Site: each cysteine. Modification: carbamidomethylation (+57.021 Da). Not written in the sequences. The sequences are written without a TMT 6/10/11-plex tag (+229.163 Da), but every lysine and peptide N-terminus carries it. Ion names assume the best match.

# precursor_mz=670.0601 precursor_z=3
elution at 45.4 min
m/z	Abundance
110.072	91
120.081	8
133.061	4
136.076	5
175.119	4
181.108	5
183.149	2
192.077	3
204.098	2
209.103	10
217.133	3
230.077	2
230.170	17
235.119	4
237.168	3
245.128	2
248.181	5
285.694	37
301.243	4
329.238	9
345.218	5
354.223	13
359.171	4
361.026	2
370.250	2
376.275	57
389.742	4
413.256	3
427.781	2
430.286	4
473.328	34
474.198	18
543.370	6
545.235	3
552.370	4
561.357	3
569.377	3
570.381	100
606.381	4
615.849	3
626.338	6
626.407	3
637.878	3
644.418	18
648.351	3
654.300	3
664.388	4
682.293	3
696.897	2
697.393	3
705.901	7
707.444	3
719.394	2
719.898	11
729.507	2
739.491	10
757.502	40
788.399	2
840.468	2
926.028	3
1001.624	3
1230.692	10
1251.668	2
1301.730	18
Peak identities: 376.275 y1 +K; 473.328 y2 +P; 237.168 y2^2+; 570.381 y3 +P; 285.694 y3^2+; 707.444 y4 +H; 354.223 y4^2+; 389.742 y5^2+ +A; 1251.668 y9; 626.338 y9^2+; 840.468 y13^2+; 329.238 b1 +V; 430.286 b2 +T; 543.370 b3 +L; 644.418 b4 +T; 757.502 b5 +L; 1001.624 b7 +PF; 1230.692 b9 +ND; 1301.730 b10 +A; 719.898 b11^2+ +H; 552.370 y3-18; 626.407 b4-18; 739.491 b5-18; 301.243 a1; 729.507 a5; 664.388 precursor-17^3+; 181.108 internal AH-28; 209.103 internal AH; 217.133 internal PF-28; 230.077 internal ND; 235.119 internal HP; 245.128 internal PF; 359.171 internal PFN; 474.198 internal PFND; 545.235 internal PFNDA; 682.293 internal PFNDAH; 110.072 Imm-H; 120.081 Imm-F; 230.170 tag ion
Interpretation: VTLTLPFNDAHPPK
Posterior probability: 99%
PTMs: only the fixed ones; Theoretical neutral mass: 2007.1559 Da; Error: +1.3 ppm; Matched intensity: 88%; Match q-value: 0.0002; Protein match: histidine kinase (E8L03_18390, A0ABX6NKW9); Location: 437-450; Order taken from the database: P6-F7, N8-D9

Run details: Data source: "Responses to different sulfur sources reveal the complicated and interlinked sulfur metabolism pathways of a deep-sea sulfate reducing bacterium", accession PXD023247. The sample derives from Oceanidesulfovibrio marinus. The sample: run type: fraction series; strain: CS1; material: cells. The digesting enzyme was trypsin. MS instrument: Q Exactive Plus | fragmentation: HCD.